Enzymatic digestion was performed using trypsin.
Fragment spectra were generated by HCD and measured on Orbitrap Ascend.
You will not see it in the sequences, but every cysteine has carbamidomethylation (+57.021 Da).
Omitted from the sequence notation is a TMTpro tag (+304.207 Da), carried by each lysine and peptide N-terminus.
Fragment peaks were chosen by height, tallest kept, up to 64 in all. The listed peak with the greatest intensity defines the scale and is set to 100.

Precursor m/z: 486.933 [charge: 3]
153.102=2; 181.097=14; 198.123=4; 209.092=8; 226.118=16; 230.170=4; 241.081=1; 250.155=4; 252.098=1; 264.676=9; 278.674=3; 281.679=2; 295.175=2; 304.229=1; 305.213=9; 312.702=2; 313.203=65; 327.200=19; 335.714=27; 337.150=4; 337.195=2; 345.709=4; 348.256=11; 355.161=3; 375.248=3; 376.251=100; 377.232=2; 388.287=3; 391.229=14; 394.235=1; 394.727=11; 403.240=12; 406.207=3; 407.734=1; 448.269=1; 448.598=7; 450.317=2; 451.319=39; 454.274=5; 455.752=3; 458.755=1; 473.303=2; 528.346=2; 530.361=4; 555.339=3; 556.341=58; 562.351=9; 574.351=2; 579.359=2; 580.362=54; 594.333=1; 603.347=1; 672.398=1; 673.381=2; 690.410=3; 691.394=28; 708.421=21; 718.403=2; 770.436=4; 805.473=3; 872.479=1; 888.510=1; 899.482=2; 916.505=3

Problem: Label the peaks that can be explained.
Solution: 451.319: y1 +K, 580.362: y2 +E, 708.421: y3 +Q, 805.473: y4 +P, 403.240: y4^2, 376.251: b1 +A, 473.303: b2 +P, 562.351: y2-H2O, 281.679: y2-H2O^2, 690.410: y3-H2O, 691.394: y3-NH3, 345.709: y3-H2O^2, 394.235: y4-H2O^2, 394.727: y4-NH3^2, 888.510: y5-H3PO4, 556.341: b3-H3PO4, 348.256: a1, 454.274: precursor-H3PO4^3, 198.123: PQ-CO internal, 226.118: PQ internal, 337.150: PQE-H2O internal, 355.161: PQE internal, 305.213: whole tag

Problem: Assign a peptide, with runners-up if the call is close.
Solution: APT[+79.9663]PQEK
Probability: 99%